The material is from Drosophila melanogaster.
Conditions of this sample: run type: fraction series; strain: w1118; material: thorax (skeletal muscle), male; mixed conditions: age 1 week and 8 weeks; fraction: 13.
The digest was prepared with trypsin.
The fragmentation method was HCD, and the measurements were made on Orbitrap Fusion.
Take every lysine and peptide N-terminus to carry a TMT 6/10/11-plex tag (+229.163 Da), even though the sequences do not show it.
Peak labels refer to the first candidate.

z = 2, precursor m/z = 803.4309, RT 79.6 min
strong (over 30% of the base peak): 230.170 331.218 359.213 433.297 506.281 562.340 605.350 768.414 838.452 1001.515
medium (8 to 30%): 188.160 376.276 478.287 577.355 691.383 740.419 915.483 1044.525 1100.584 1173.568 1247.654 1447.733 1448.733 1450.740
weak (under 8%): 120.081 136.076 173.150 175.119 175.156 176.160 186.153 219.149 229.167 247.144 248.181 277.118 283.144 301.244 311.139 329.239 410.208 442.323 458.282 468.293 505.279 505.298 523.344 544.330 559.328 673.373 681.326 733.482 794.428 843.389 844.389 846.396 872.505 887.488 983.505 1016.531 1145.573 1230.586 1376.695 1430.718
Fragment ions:
376.276,y1+ +K
433.297,y2+ +G
562.340,y3+ +E
691.383,y4+ +E
838.452,y5+ +F
1001.515,y6+ +Y
1100.584,y7+ +V
1247.654,y8+ +F
359.213,b1+ +E
506.281,b2+ +F
605.350,b3+ +V
768.414,b4+ +Y
915.483,b5+ +F
1044.525,b6+ +E
1173.568,b7+ +E
1230.586,b8+ +G
544.330,y3-H2O+
673.373,y4-H2O+
983.505,y6-H2O+
331.218,a1+
478.287,a2+
577.355,a3+
740.419,a4+
887.488,a5+
1016.531,a6+
1145.573,a7+
794.428,precursor-H2O++
219.149,internal-FV-CO
247.144,internal-FV
277.118,internal-FE
283.144,internal-YF-CO
311.139,internal-YF
410.208,internal-FVY
120.081,imm. F
136.076,imm. Y
230.170,tag ion
Best candidate: EFVYFEEGK
ID confidence: very high, 99%
Mods: only the fixed ones
Error: -1.2 ppm
Matched intensity: 86%
Backbone bonds with an ion: 8 of 8
Precursor neutral mass: 1604.847 Da
Stretches of unproven order: none